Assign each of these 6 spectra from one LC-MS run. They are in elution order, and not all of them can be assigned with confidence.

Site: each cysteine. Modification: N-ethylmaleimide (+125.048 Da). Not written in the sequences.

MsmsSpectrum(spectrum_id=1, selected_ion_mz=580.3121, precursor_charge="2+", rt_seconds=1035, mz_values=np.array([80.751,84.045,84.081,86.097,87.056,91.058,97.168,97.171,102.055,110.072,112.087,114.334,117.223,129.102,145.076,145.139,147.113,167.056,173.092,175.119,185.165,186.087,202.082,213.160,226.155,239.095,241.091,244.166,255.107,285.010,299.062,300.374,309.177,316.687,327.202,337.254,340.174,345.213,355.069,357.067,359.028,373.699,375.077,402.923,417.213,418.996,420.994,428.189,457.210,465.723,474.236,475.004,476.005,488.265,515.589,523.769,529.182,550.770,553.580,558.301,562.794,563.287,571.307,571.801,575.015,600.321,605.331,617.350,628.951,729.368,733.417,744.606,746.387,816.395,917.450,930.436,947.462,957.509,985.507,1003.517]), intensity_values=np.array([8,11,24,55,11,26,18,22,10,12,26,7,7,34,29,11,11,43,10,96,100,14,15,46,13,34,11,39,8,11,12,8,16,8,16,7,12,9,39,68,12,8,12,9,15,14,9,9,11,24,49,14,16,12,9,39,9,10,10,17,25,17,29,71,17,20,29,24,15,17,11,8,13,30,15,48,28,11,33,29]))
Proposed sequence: LVNSEANTRR [strong]
Marked peaks: 175.119 is y(1), 617.350 is y(5), 309.177 is y(5)^2, 746.387 is y(6), 373.699 is y(6)^2, 417.213 is y(7)^2, 947.462 is y(8), 474.236 is y(8)^2, 523.769 is y(9)^2, 213.160 is b(2), 327.202 is b(3), 985.507 is b(9), 600.321 is y(5)-17, 729.368 is y(6)-17, 816.395 is y(7)-17, 930.436 is y(8)-17, 465.723 is y(8)-17^2, 185.165 is a(2), 957.509 is a(9), 571.307 is precursor-18^2, 571.801 is precursor-17^2, 186.087 is int. AN, 202.082 is int. NS, 84.045 is immonium E-18, 86.097 is immonium L/I, 87.056 is immonium N, 102.055 is immonium E, 112.087 is immonium R-17

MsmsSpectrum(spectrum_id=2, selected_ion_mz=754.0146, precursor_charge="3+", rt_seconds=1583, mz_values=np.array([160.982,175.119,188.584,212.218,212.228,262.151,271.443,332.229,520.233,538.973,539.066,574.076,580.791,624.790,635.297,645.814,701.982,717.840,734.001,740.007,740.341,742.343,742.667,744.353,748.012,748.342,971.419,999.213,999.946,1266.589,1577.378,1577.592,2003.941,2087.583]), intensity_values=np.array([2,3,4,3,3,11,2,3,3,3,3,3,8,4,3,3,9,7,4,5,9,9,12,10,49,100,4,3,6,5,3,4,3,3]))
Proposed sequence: not identified

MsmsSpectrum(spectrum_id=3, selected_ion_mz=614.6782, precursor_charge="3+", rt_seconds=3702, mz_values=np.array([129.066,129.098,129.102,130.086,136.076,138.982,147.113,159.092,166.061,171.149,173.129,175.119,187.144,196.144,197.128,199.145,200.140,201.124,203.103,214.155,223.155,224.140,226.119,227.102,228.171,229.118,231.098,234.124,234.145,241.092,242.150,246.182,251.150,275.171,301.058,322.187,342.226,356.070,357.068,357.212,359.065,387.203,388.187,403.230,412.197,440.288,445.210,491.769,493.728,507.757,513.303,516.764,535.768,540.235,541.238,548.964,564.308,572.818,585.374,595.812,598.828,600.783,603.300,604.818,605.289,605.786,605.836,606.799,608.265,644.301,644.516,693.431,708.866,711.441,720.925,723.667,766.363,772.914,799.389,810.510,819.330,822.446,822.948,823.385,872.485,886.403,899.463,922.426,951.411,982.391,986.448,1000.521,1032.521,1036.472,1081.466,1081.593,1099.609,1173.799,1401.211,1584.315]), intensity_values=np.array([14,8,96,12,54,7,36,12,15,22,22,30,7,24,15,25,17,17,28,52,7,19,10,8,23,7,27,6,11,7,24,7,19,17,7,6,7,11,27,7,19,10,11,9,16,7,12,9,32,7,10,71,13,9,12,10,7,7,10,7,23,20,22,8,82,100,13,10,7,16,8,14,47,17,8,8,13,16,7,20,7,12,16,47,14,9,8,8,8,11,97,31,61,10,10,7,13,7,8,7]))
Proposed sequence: VVVKPSTVPEDKTEVSK [strong]
Marked peaks: 147.113 is y(1), 234.145 is y(2), 1032.521 is y(9), 516.764 is y(9)^2, 708.866 is y(13)^2, 772.914 is y(14)^2, 822.446 is y(15)^2, 199.145 is b(2), 711.441 is b(7), 810.510 is b(8), 129.102 is y(1)-18, 130.086 is y(1)-17, 507.757 is y(9)-18^2, 693.431 is b(7)-18, 171.149 is a(2), 822.948 is y(15)^2 iso1
Apparently also in the isolation window: QIYGYYQHR, charge 2, m/z 614.30; its peaks: 175.119 is y(1), 242.150 is b(2), 603.300 is y(4), 766.363 is y(5), 823.385 is y(6), 986.448 is y(7)

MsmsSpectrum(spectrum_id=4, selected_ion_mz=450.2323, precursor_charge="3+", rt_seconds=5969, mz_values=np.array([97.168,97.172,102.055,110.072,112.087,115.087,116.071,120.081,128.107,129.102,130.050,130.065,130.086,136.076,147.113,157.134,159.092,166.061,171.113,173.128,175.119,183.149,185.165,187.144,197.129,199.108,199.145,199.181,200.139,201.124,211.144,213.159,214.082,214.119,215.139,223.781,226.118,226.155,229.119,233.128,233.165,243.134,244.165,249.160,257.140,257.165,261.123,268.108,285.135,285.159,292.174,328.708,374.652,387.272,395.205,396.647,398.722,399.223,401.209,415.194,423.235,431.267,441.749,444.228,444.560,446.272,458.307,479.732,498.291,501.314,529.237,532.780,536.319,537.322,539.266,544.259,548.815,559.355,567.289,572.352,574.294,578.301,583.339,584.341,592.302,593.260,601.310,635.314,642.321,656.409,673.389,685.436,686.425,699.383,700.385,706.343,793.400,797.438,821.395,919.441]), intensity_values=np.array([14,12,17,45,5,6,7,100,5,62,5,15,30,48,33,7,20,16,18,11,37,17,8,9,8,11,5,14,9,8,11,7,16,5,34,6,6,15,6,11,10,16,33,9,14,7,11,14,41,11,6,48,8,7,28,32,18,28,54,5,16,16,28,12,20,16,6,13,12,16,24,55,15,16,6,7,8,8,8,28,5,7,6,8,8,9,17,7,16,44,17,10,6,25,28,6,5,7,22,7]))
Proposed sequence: FHTTRFEWPK [strong]
Marked peaks: 147.113 is y(1), 244.165 is y(2), 532.780 is y(8)^2, 601.310 is y(9)^2, 401.209 is y(9)^3, 285.135 is b(2), 919.441 is b(7), 129.102 is y(1)-18, 130.086 is y(1)-17, 226.155 is y(2)-18, 592.302 is y(9)-18^2, 544.259 is b(8)-18^2, 257.140 is a(2), 444.228 is precursor-18^3, 444.560 is precursor-17^3, 102.055 is immonium E, 110.072 is immonium H, 112.087 is immonium R-17, 120.081 is immonium F, 159.092 is immonium W

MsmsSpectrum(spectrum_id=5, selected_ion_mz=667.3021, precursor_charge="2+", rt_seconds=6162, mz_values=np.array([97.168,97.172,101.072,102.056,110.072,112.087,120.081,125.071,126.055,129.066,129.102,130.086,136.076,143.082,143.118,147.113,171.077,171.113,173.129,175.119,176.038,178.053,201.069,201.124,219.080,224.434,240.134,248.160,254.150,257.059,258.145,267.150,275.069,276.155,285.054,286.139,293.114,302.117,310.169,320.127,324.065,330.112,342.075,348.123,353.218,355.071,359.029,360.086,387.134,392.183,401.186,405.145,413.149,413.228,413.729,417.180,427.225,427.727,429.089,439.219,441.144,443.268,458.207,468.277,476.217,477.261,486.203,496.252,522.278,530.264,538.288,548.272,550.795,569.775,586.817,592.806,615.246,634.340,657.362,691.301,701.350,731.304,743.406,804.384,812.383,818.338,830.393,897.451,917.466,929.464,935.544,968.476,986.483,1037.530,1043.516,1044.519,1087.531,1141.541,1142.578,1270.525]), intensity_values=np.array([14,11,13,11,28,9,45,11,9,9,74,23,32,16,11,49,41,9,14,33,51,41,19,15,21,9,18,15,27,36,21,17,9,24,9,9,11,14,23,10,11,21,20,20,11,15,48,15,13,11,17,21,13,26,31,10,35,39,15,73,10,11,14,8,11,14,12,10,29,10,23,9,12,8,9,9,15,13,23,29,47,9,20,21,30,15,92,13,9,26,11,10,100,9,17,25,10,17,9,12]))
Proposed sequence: unassigned

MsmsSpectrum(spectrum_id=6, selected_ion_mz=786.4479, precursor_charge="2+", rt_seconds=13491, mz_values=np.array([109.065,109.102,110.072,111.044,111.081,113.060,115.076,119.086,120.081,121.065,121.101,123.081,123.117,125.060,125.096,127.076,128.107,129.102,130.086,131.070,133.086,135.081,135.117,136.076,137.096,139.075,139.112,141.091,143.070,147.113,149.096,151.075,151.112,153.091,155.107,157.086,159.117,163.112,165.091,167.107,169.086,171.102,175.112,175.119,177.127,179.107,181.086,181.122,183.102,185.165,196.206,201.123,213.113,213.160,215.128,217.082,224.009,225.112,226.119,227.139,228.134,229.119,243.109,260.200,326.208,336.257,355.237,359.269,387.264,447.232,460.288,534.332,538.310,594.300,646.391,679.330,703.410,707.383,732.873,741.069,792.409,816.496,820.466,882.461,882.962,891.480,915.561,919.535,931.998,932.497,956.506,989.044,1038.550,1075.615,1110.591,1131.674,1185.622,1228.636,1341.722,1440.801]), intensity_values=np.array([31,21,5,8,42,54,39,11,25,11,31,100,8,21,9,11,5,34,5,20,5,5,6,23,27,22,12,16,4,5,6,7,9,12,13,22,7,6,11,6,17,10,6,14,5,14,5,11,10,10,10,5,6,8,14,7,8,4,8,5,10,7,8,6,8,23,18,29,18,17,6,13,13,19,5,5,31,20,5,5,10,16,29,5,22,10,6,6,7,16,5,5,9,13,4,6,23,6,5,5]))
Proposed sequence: unknown

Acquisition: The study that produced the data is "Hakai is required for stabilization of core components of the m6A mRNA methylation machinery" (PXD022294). The specimen is from Drosophila melanogaster. The sample: strain: S2R+; material: cells; genotype: control knockdown (lacZ dsRNA). Proteins were digested with trypsin. How were the spectra acquired? On Q Exactive Plus, using HCD.